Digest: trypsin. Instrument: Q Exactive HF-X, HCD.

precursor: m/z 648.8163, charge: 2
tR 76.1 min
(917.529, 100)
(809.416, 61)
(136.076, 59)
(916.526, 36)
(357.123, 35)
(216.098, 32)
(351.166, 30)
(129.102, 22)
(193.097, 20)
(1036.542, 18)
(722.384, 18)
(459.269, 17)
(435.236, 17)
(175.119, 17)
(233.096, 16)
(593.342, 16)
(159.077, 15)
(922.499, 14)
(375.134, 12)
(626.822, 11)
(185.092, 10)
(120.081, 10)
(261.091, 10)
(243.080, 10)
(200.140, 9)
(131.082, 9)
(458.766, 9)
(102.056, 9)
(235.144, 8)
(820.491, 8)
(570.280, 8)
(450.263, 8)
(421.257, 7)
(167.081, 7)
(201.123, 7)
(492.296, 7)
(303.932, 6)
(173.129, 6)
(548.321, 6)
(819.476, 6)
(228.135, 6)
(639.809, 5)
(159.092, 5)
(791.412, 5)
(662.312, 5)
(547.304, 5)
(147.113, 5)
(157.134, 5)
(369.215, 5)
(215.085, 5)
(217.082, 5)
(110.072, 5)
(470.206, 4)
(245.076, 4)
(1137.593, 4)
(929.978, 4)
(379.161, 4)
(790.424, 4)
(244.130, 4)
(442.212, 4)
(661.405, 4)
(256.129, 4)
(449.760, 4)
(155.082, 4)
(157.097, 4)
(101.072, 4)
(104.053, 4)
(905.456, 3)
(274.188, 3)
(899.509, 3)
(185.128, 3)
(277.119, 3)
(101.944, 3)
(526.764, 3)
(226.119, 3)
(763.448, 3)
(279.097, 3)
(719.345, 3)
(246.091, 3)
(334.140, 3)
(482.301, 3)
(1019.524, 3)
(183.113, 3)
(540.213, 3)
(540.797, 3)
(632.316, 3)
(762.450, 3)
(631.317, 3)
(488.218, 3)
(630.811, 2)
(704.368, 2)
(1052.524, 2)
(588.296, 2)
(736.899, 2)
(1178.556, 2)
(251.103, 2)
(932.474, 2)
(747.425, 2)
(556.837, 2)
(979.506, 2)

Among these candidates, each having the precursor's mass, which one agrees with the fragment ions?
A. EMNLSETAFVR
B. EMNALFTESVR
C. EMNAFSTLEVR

A (EMNLSETAFVR).

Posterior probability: 0.99
Peak identities:
102.06,a1
104.05,immonium M
120.08,immonium F
175.12,y1
233.10,a2
243.08,b2-18
261.09,b2
274.19,y2
357.12,b3-18
375.13,b3
421.26,y3
470.21,b4-18
488.22,b4
492.30,y4
593.34,y5
639.81,prec-18^2+
704.37,y6-18
722.38,y6
791.41,y7-18
809.42,y7
922.50,y8
1019.52,y9-17
1036.54,y9
Looks chimeric with: SAGYPGTLIPYR, charge 2, m/z 647.84; its peaks: b2 159.08, b3 216.10, b4 379.16, y3 435.24, y4 548.32, y5 661.41, y6 762.45, y7 819.48, y8 916.53